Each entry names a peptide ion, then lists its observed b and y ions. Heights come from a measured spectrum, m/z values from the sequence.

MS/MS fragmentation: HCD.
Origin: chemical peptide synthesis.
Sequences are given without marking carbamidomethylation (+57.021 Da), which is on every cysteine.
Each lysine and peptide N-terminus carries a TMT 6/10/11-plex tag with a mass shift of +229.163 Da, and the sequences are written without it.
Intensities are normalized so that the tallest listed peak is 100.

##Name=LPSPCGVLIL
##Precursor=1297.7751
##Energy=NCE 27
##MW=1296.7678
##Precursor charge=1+
# Ion m/z	int	annotation
343.2543	35.0	b_1
440.3070	4.0	b_2
527.3391	33.0	b_3
771.4433	33.0	y_7
784.4225	8.0	b_5
841.4440	7.0	b_6
940.5123	46.0	b_7
955.5281	100.0	y_9
1053.5964	51.0	b_8
1166.6805	83.0	b_9
//

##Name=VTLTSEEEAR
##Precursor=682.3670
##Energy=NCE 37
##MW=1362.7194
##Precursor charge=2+
# Ion m/z	int	annotation
175.1190	62.0	y_1
246.1561	100.0	y_2
329.2386	56.0	b_1
375.1987	25.0	y_3
430.2863	34.0	b_2
504.2412	26.0	y_4
543.3704	30.0	b_3
633.2839	5.0	y_5
644.4180	29.0	b_4
720.3159	12.0	y_6
731.4501	21.0	b_5
821.3635	21.0	y_7
860.4927	38.0	b_6
934.4476	18.0	y_8
989.5353	35.0	b_7
1035.4952	66.0	y_9
1118.5779	31.0	b_8
1189.6150	17.0	b_9
//

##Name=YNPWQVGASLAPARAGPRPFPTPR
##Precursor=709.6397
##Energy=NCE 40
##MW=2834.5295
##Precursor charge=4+
# Ion m/z	int	annotation
175.1190	14.0	y_1
272.1717	5.0	y_2
393.2336	18.0	b_1
470.2722	5.0	y_4
473.9371	2.0	y_13^3+
484.2773	2.0	y_8^2+
497.6161	2.0	y_14^3+
507.2765	100.0	b_2
512.7880	1.0	y_9^2+
535.3109	2.0	y_15^3+
548.3065	3.0	y_10^2+
564.3215	1.0	y_16^3+
588.0005	1.0	y_17^3+
604.3292	12.0	b_3
607.0077	4.0	y_18^3+
617.3406	1.0	y_5
626.3571	2.0	y_11^2+
640.0305	4.0	y_19^3+
682.7167	2.0	y_20^3+
710.4020	40.0	y_13^2+
714.3933	15.0	y_6
744.7432	2.0	y_21^3+
745.9206	4.0	y_14^2+
777.0941	6.0	y_22^3+
789.4288	10.0	b_20^3+
790.4086	25.0	b_4
802.4626	4.0	y_15^2+
815.1084	2.0	y_23^3+
845.9786	6.0	y_16^2+
881.4972	8.0	y_17^2+
906.4913	3.0	b_15^2+
910.0079	18.0	y_18^2+
918.4671	21.0	b_5
959.5421	8.0	y_19^2+
1017.5355	3.0	b_6
1023.5714	7.0	y_20^2+
1024.5687	5.0	y_9
1074.5570	3.0	b_7
1095.6058	2.0	y_10
//

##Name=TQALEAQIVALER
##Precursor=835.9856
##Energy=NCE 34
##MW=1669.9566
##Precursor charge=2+
# Ion m/z	int	annotation
175.1190	100.0	y_1
331.2179	57.1	b_1
459.2765	42.8	b_2
488.2827	14.3	y_4
530.3136	42.8	b_3
643.3976	28.6	b_4
772.4402	57.1	b_5
828.4938	28.6	y_7
843.4774	28.6	b_6
899.5309	28.6	y_8
971.5359	42.8	b_7
1028.5735	28.6	y_9
1084.6200	28.6	b_8
1141.6576	14.3	y_10
1212.6947	28.6	y_11
1340.7533	14.3	y_12
//

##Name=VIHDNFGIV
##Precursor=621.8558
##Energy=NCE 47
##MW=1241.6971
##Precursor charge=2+
# Ion m/z	int	annotation
118.0863	1.0	y_1
231.1703	3.0	y_2
329.2386	61.0	b_1
347.7079	72.0	b_4^2+
404.7294	29.0	b_5^2+
442.3227	100.0	b_2
478.2636	2.0	b_6^2+
506.7743	2.0	b_7^2+
579.3816	8.0	b_3
694.4086	8.0	b_4
808.4515	2.0	b_5
//

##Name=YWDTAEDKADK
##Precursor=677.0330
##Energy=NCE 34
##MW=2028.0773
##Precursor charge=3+
# Ion m/z	int	annotation
376.2757	55.0	y_1
393.2336	32.0	b_1
460.3025	100.0	y_4^2+
491.3027	7.0	y_2
517.8160	16.0	y_5^2+
562.3398	9.0	y_3
579.3129	7.0	b_2
582.3373	6.0	y_6^2+
617.8558	7.0	y_7^2+
668.3796	55.0	y_8^2+
694.3398	32.0	b_3
725.8931	11.0	y_9^2+
734.3796	5.0	b_8^2+
769.8982	3.0	b_9^2+
795.3875	3.0	b_4
818.9328	17.0	y_10^2+
827.4117	17.0	b_10^2+
866.4246	2.0	b_5
919.5977	2.0	y_4
995.4672	3.0	b_6
1110.4941	10.0	b_7
//

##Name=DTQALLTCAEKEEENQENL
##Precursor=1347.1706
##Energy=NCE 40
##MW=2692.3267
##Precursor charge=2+
# Ion m/z	int	annotation
345.1971	61.0	b_1
446.2448	33.0	b_2
574.3034	77.0	b_3
645.3405	100.0	b_4
758.4246	67.0	b_5
845.4659	8.0	b_11^2+
871.5087	29.0	b_6
909.9872	8.0	b_12^2+
972.5563	9.0	b_7
974.5085	5.0	b_13^2+
1039.0298	4.0	b_14^2+
1060.5226	1.0	y_16^2+
1096.0513	6.0	b_15^2+
1132.5870	3.0	b_8
1160.0806	3.0	b_16^2+
1203.6241	3.0	b_9
1224.6018	3.0	b_17^2+
1332.6666	4.0	b_10
1361.6746	3.0	y_9
1561.7543	2.0	y_11
//

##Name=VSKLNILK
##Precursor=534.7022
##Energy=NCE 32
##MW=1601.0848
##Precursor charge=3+
# Ion m/z	int	annotation
329.2386	27.0	b_1
376.2757	71.0	y_1
387.2679	36.0	b_3^2+
443.8099	54.0	b_4^2+
489.3598	74.0	y_2
500.8314	100.0	b_5^2+
557.3734	79.0	b_6^2+
593.9180	21.0	y_6^2+
602.4438	28.0	y_3
613.9155	44.0	b_7^2+
637.4340	100.0	y_7^2+
716.4868	47.0	y_4
829.5709	17.0	y_5
//

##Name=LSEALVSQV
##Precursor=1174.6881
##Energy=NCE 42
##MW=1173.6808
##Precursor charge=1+
# Ion m/z	int	annotation
343.2543	32.0	b_1
430.2863	28.0	b_2
559.3289	100.0	b_3
630.3660	78.0	b_4
743.4501	23.0	b_5
842.5185	4.0	b_6
929.5505	1.0	b_7
//

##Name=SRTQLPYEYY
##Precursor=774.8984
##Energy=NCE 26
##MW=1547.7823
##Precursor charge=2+
# Ion m/z	int	annotation
182.0812	8.0	y_1
317.2022	1.0	b_1
345.1445	15.0	y_2
408.2505	5.0	b_5^2+
456.7769	10.0	b_6^2+
473.3033	1.0	b_2
474.1871	2.0	y_3
538.3085	11.0	b_7^2+
602.8298	100.0	b_8^2+
684.3615	89.0	b_9^2+
702.4096	7.0	b_4
734.3032	20.0	y_5
815.4937	31.0	b_5
847.3873	3.0	y_6
1075.6097	11.0	b_7
1204.6523	35.0	b_8
1367.7157	3.0	b_9
//

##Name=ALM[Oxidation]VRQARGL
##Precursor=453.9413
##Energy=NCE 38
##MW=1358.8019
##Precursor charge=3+
# Ion m/z	int	annotation
132.1019	17.0	y_1
189.1234	15.0	y_2
272.6637	2.0	y_5^2+
301.2073	37.0	b_1
345.2245	7.0	y_3
350.7143	3.0	y_6^2+
400.2485	30.0	y_7^2+
408.7518	7.0	b_5^2+
414.2914	100.0	b_2
472.7811	5.0	b_6^2+
508.2997	8.0	b_7^2+
530.3082	4.0	y_9^2+
544.3202	62.0	y_5
561.3268	27.0	b_3
660.3952	2.0	b_4
//

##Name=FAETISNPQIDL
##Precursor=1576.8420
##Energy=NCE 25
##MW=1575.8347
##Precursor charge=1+
# Ion m/z	int	annotation
377.2386	4.0	b_1
448.2757	4.0	b_2
577.3184	11.0	b_3
585.3243	13.0	y_5
678.3660	17.0	b_4
699.3672	3.0	y_6
791.4501	45.0	b_5
878.4821	31.0	b_6
992.5250	100.0	b_7
1089.5778	4.0	b_8
1200.6107	4.0	y_11
1217.6364	22.0	b_9
1330.7205	35.0	b_10
1445.7474	26.0	b_11
//